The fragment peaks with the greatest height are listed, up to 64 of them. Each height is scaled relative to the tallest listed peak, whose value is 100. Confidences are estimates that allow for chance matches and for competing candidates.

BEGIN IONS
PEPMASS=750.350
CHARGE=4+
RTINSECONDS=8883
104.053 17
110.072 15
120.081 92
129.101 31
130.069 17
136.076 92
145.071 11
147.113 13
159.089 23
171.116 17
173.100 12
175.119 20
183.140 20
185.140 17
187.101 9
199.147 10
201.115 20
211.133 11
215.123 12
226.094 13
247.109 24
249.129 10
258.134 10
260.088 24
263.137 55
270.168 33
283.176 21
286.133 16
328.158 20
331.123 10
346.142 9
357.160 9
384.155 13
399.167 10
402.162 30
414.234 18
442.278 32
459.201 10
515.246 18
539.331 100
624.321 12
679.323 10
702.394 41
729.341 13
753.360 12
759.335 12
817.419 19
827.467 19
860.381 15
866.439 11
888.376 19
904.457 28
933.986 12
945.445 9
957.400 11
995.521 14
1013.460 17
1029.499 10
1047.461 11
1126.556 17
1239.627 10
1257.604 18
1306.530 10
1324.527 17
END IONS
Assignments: y1 +R at 175.119, y4 +PLG at 442.278, y5 +P at 539.331, y5^2+ at 270.168, y6 +Y at 702.394, y7 +D at 817.419, y8 +S at 904.457, y18^2+ at 1013.460, b3 +SGD at 260.088, b4 +A at 331.123, b5 +A at 402.162, b6 +I at 515.246, b8 +VD at 729.341, b9 +M at 860.381, b5-18 at 384.155, int(PGK) at 283.176, int(VDM) at 346.142, imm. M at 104.053, imm. F at 120.081, imm. Y at 136.076
Peptide call: SGDAAIVDMIPGKPMC[Methylthio]VESFSDYPPLGR (90%)
Monoisotopic mass: 2997.3745 Da | Share of listed intensity explained: 49% | Backbone bonds with an ion: 13 of 27 | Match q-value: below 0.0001 | Order taken from the database: S1-D3, V7-D8, P11-F20, P25-G27

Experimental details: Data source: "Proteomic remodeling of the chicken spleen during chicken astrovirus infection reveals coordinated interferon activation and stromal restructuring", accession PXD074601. Source species: Gallus gallus. Recorded for this sample: strain: specific-pathogen-free White Leghorn; material: spleen; time: 4 days post-infection. Proteolysis: trypsin. Spectra were acquired on Q Exactive.